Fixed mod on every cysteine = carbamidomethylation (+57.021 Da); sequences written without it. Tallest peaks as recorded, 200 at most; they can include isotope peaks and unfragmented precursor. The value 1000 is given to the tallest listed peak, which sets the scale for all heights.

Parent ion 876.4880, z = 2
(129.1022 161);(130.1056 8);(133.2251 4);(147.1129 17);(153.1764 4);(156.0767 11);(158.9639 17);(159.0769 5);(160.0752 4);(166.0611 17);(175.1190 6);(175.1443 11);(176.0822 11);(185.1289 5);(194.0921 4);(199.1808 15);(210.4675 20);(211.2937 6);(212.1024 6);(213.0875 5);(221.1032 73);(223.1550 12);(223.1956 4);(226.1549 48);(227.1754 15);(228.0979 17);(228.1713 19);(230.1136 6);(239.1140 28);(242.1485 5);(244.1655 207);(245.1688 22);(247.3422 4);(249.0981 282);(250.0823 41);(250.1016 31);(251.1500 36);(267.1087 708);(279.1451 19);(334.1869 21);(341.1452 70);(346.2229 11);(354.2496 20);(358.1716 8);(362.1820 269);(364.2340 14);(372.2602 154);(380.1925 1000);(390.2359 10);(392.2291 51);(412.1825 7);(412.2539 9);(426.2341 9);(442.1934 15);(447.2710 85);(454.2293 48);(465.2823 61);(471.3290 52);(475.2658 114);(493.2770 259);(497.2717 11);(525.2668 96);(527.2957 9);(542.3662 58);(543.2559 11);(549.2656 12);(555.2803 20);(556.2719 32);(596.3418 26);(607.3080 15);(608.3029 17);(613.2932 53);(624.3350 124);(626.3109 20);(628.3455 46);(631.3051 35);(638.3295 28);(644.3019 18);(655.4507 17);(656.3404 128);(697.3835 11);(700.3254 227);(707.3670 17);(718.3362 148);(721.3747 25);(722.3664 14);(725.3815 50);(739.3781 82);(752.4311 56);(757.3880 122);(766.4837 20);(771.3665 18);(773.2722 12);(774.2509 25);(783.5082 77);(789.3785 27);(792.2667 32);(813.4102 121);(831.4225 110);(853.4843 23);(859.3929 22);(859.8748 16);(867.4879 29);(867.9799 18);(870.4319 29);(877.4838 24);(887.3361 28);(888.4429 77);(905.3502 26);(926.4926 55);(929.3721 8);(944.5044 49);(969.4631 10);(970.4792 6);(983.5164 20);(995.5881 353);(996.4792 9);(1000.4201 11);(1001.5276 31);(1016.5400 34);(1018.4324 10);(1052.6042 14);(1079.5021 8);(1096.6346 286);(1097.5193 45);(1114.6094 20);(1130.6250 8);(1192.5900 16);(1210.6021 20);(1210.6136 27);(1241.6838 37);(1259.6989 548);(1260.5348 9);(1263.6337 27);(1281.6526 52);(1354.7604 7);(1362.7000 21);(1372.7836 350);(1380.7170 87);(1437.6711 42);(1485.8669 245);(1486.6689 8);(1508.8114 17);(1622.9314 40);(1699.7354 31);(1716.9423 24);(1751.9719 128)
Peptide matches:
#1 EHLIYTPDQLAVKPK | firm, 99%
Elemental formula: C81H130N20O23
Theoretical neutral mass: 1750.9618 Da
Bond coverage: 13 of 14
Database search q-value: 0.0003
Residues the ladder does not order: P7-D8
Fragment annotation: 129.1022 y1-H2O, 130.1056 y1-H2O M+1, 147.1129 y1, 185.1289 int(LA), 199.1808 int(LI-CO), 213.0875 int(PD), 223.1550 int(HL-CO), 226.1549 y2-H2O, 227.1754 int(LI), 228.1713 int(VK), 239.1140 a2, 242.1485 int(QL), 244.1655 y2, 245.1688 y2 M+1, 249.0981 b2-H2O, 250.1016 b2-H2O M+1, 251.1500 int(HL), 267.1087 b2, 341.1452 int(PDQ), 354.2496 y3-H2O, 362.1820 b3-H2O, 364.2340 int(HLI), 372.2602 y3, 380.1925 b3, 390.2359 int(LIY), 412.2539 int(QLAV), 442.1934 int(TPDQ), 454.2293 int(PDQL), 465.2823 a4, 471.3290 y4, 475.2658 b4-H2O, 493.2770 b4, 525.2668 int(PDQLA), 527.2957 int(HLIY), 542.3662 y5, 549.2656 b9++, 624.3350 int(PDQLAV), 628.3455 a5, 638.3295 b5-H2O, 655.4507 y6, 656.3404 b5, 739.3781 b6-H2O, 757.3880 b6, 766.4837 y7-NH3, 783.5082 y7, 867.4879 p-H2O++, 969.4631 b8, 995.5881 y9, 1096.6346 y10, 1097.5193 b9, 1192.5900 b10-H2O, 1210.6136 b10, 1241.6838 y11-H2O, 1259.6989 y11, 1263.6337 b11-H2O, 1281.6526 b11, 1362.7000 b12-H2O, 1372.7836 y12, 1380.7170 b12, 1485.8669 y13, 1508.8114 b13, 1622.9314 y14, 1751.9719 p

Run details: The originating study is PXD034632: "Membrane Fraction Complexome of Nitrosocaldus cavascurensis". The sample was taken from Candidatus Nitrosocaldus cavascurensis. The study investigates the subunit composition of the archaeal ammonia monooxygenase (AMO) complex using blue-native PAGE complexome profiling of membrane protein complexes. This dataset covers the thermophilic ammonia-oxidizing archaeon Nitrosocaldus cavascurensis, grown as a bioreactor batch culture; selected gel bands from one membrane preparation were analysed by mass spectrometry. Conditions of this sample: material: cell membrane fraction; medium: freshwater medium with 1 mM ammonium chloride and 1 mM pyruvate; setting: bioreactor batch culture at 68 °C, pH 7.0; extract: n-dodecyl-beta-D-maltoside solubilized membrane proteins, blue-native PAGE gel bands. Enzymatic digestion was performed using trypsin. MS/MS acquired on Q Exactive HF. These are deconvoluted peaks, so an ion of higher charge, the precursor included, can appear at its 1+ m/z.